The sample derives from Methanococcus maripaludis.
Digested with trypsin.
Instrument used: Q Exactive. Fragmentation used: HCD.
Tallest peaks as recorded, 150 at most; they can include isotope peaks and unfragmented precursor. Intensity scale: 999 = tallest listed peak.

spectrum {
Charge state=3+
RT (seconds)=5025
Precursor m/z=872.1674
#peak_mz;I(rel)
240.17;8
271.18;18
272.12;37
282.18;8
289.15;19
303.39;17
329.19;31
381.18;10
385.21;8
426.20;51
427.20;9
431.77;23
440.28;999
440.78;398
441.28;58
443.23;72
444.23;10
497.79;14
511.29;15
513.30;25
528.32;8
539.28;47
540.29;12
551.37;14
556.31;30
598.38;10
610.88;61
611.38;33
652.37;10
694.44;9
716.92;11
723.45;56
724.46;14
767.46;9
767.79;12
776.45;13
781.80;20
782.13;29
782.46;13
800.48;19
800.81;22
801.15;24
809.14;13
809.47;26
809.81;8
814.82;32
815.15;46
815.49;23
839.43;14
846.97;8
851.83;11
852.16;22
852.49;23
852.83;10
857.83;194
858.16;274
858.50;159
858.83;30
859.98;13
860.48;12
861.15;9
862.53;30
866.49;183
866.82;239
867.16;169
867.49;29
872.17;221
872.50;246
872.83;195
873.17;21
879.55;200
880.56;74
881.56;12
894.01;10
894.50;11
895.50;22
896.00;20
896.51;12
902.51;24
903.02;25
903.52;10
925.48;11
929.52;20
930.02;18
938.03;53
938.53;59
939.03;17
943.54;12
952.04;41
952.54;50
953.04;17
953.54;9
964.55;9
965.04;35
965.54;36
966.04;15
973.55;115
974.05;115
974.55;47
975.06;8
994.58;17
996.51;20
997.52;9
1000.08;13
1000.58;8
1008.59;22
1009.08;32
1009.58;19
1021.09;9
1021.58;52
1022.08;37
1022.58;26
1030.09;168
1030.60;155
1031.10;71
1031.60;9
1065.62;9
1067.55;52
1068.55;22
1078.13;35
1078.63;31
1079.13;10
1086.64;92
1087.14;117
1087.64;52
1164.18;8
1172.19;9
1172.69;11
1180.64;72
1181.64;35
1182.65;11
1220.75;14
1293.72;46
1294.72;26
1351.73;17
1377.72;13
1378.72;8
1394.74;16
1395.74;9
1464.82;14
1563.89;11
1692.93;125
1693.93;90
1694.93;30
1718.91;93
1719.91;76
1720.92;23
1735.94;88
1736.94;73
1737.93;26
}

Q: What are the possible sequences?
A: GDVK[+43.0058]IIAATNRPDILDPAILRPGR
P(correct): 0.90

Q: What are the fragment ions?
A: int(VK[+43.0058]) = 271.18, b3 = 272.12, int(PAI) = 282.18, y3 = 329.19, b4-NH3 = 426.20, b4-NH3 isotope = 427.20, y8-NH3++ = 431.77, y8++ = 440.28, y8++ isotope = 440.78, y8++ 2nd isotope = 441.28, b4 = 443.23, b4 isotope = 444.23, y9++ = 497.79, a5 = 528.32, b5-NH3 = 539.28, b5-NH3 isotope = 540.29, int(PAILR) = 551.37, b5 = 556.31, y5 = 598.38, y11++ = 610.88, y11++ isotope = 611.38, b6-NH3 = 652.37, y6-NH3 = 694.44, y13++ = 716.92, y21+++ = 781.80, y21+++ isotope = 782.13, y21+++ 2nd isotope = 782.46, y22+++ = 814.82, y22+++ isotope = 815.15, y22+++ 2nd isotope = 815.49, y8-NH3 = 862.53, prec-NH3+++ = 866.49, prec-NH3+++ isotope = 866.82, prec-NH3+++ 2nd isotope = 867.16, prec-NH3+++ 3rd isotope = 867.49, prec+++ = 872.17, prec+++ isotope = 872.50, prec+++ 2nd isotope = 872.83, prec+++ 3rd isotope = 873.17, y8 = 879.55, y8 isotope = 880.56, y8 2nd isotope = 881.56, y16-NH3++ = 894.01, y16-NH3++ isotope = 894.50, y16++ = 902.51, y16++ isotope = 903.02, y16++ 2nd isotope = 903.52, y17-NH3++ = 929.52, y17-NH3++ isotope = 930.02, y17++ = 938.03, y17++ isotope = 938.53, y17++ 2nd isotope = 939.03, y18-H2O++ = 964.55, y18-NH3++ = 965.04, y18-NH3++ isotope = 965.54, y18-NH3++ 2nd isotope = 966.04, y18++ = 973.55, y18++ isotope = 974.05, y18++ 2nd isotope = 974.55, y18++ 3rd isotope = 975.06, y9 = 994.58, y19-H2O++ = 1021.09, y19-NH3++ = 1021.58, y19-NH3++ isotope = 1022.08, y19-NH3++ 2nd isotope = 1022.58, y19++ = 1030.09, y19++ isotope = 1030.60, y19++ 2nd isotope = 1031.10, y19++ 3rd isotope = 1031.60, y20-NH3++ = 1078.13, y20-NH3++ isotope = 1078.63, y20-NH3++ 2nd isotope = 1079.13, y20++ = 1086.64, y20++ isotope = 1087.14, y20++ 2nd isotope = 1087.64, y21++ = 1172.19, y21++ isotope = 1172.69, y11 = 1220.75, b13-NH3 = 1377.72, b13-NH3 isotope = 1378.72, b13 = 1394.74, b13 isotope = 1395.74, b16-NH3 = 1718.91, b16-NH3 isotope = 1719.91, b16-NH3 2nd isotope = 1720.92, b16 = 1735.94, b16 isotope = 1736.94, b16 2nd isotope = 1737.93